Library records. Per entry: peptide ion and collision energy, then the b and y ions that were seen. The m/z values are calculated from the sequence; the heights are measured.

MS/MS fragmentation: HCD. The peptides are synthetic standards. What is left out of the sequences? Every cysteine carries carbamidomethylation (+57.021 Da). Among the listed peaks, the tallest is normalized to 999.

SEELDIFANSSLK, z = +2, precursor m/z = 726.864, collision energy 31
147.113 56 y1
217.082 955 b2
260.197 43 y2
346.124 857 b3
347.229 85 y3
434.261 127 y4
440.250 8 y8 2+
459.209 129 b4
548.304 197 y5
574.235 269 b5
619.341 424 y6
687.320 53 b6
766.409 999 y7
834.388 10 b7
879.493 384 y8
905.425 8 b8
994.520 766 y9
1107.604 319 y10
1236.647 192 y11

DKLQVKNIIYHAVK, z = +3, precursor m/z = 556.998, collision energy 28
147.113 330 y1
227.642 26 y4 2+
244.129 220 b2
246.181 96 y2
309.174 66 y5 2+
317.218 131 y3
357.213 147 b3
365.716 55 y6 2+
413.743 178 b7 2+
422.258 40 y7 2+
454.277 175 y4
470.285 277 b8 2+
479.279 117 y8 2+
485.272 103 b4
526.827 143 b9 2+
543.327 144 y9 2+
584.340 271 b5
592.861 154 y10 2+
608.358 43 b10 2+
617.341 826 y5
656.890 287 y11 2+
676.888 117 b11 2+
712.406 400 b12 2+
713.432 999 y12 2+
730.425 623 y6
761.941 257 b13 2+
826.478 61 b7
843.509 168 y7
939.562 115 b8
957.552 203 y8
1085.647 35 y9

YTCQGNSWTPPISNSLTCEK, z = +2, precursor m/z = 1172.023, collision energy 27
147.113 9 y1
425.149 9 b3
436.186 28 y3
537.234 50 y4
553.208 16 b4
610.229 9 b5
650.318 12 y5
724.272 12 b6
737.350 31 y6
811.304 9 b7
851.393 17 y7
938.425 102 y8
997.383 32 b8
1098.431 69 b9
1148.562 60 y10
1245.614 999 y11
1346.662 159 y12
1405.620 15 b12
1532.741 59 y13
1619.773 39 y14
1790.838 15 y16

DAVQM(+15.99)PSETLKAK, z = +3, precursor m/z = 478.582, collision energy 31
147.113 174 y1
187.071 692 b2
218.150 169 y2
280.692 19 y5 2+
286.140 143 b3
346.245 118 y3
388.729 14 y7 2+
414.198 54 b4
437.256 591 y8 2+
459.329 80 y4
510.773 403 y9 2+
560.377 215 y5
561.234 52 b5
574.803 185 y10 2+
624.337 176 y11 2+
689.419 193 y6
776.451 169 y7
873.504 999 y8
1020.539 136 y9

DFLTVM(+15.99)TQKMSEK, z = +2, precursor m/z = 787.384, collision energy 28
147.113 715 y1
263.103 999 b2
276.155 132 y2
363.187 274 y3
376.187 425 b3
477.234 370 b4
494.228 219 y4
499.736 75 y8 2+
549.270 170 y9 2+
576.303 93 b5
599.794 685 y10 2+
656.336 781 y11 2+
729.870 415 y12 2+
750.381 103 y6
851.429 217 y7
998.465 480 y8
1097.533 372 y9
1198.581 402 y10

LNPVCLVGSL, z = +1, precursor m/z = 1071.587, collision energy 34
132.102 21 y1
219.134 64 y2
228.134 999 b2
276.155 37 y3
325.187 372 b3
375.224 106 y4
424.255 371 b4
488.308 30 y5
584.286 586 b5
648.339 111 y6
697.370 465 b6
796.439 119 b7
844.460 163 y8
853.460 31 b8
940.492 24 b9

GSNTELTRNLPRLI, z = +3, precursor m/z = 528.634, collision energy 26
145.061 180 b2
245.186 13 y2
249.674 32 y4 2+
259.104 24 b3
306.216 13 y5 2+
360.151 63 b4
441.288 52 y7 2+
487.239 33 b9 2+
489.194 23 b5
491.811 228 y8 2+
498.340 497 y4
543.781 66 b10 2+
548.353 460 y9 2+
611.424 21 y5
612.875 720 y10 2+
663.399 834 y11 2+
720.420 999 y12 2+
725.467 64 y6
726.900 14 b13 2+
973.470 43 b9

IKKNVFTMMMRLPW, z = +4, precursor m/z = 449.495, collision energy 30
205.097 999 y1
242.186 60 b2
292.200 33 b5 2+
302.150 470 y2
365.734 195 b6 2+
415.234 32 y3
416.258 205 b7 2+
460.915 782 b11 3+
481.778 126 b8 2+
498.610 208 b12 3+
547.298 55 b9 2+
571.335 314 y4
583.393 73 b5
612.819 42 b10 2+
690.869 381 b11 2+
702.376 540 y5
730.461 36 b6
747.411 79 b12 2+
831.509 51 b7
833.416 231 y6
962.549 45 b8

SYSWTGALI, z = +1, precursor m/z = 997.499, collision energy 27
245.186 591 y2
338.135 549 b3
474.292 735 y5
524.214 392 b4
625.262 496 b5
660.372 555 y6
753.320 999 b7
866.404 683 b8

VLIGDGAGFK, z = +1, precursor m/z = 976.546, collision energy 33
147.113 120 y1
213.160 274 b2
294.181 141 y2
326.244 36 b3
351.203 484 y3
383.265 22 b4
422.240 292 y4
479.261 999 y5
498.292 35 b5
555.314 24 b6
594.288 258 y6
626.351 59 b7
651.310 832 y7
683.372 83 b8
764.394 610 y8
830.441 36 b9
877.478 173 y9

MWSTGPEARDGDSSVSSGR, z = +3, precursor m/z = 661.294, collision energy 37
175.119 63 y1
318.127 104 b2
405.159 13 b3
406.204 70 y4
505.273 18 y5
561.760 14 y11 2+
592.305 18 y6
597.279 208 y12 2+
661.800 15 y13 2+
679.337 234 y7
710.327 190 y14 2+
738.837 305 y15 2+
789.361 240 y16 2+
832.877 999 y17 2+
851.385 108 y9
925.917 152 y18 2+
966.412 77 y10

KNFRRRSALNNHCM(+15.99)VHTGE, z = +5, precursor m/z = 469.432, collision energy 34
148.060 999 y1
205.082 382 y2
306.130 177 y3
390.214 52 b3
415.243 61 b10 3+
425.165 43 y7 2+
443.188 107 y4
443.189 107 y11 3+
453.257 663 b11 3+
498.943 217 b12 3+
542.257 61 y5
552.287 84 b13 3+
601.299 229 b14 3+
622.360 115 b10 2+
634.321 107 b15 3+
679.382 332 b11 2+
849.323 70 y7

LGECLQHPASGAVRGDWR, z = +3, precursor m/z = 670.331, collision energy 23
361.198 651 y2
460.186 23 b4
573.270 50 b5
586.302 268 y11 2+
654.831 269 y12 2+
701.329 54 b6
718.861 223 y13 2+
775.403 78 y14 2+
824.897 999 b16 2+
838.388 102 b7
855.418 24 y15 2+
948.450 98 y17 2+